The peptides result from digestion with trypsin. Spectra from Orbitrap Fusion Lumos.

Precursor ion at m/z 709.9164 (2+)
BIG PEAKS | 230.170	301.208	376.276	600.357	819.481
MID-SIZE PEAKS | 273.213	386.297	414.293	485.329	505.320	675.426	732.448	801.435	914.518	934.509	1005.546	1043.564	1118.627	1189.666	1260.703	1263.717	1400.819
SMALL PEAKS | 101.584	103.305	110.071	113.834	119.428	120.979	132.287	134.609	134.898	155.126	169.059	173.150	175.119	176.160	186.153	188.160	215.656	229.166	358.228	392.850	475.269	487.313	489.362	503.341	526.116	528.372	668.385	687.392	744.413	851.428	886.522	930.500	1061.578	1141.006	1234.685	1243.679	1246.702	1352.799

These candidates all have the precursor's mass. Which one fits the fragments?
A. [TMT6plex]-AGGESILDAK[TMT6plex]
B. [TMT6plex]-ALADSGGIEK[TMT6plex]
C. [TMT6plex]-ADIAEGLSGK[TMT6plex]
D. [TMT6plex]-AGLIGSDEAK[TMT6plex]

Answer B: [TMT6plex]-ALADSGGIEK[TMT6plex].

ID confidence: near certain
Interpreted peaks: 230.17 [cleaved tag], 600.36 [b4], 376.28 [y1], 301.21 [b1], 819.48 [y6], 414.29 [b2], 1118.63 [y9], 273.21 [a1], 1005.55 [y8], 505.32 [y2], 485.33 [b3], 801.44 [b7], 934.51 [y7], 1043.56 [b9], 732.45 [y5], 914.52 [b8], 675.43 [y4], 386.30 [a2], 687.39 [b5], 886.52 [a8], 744.41 [b6], 487.31 [y2-18]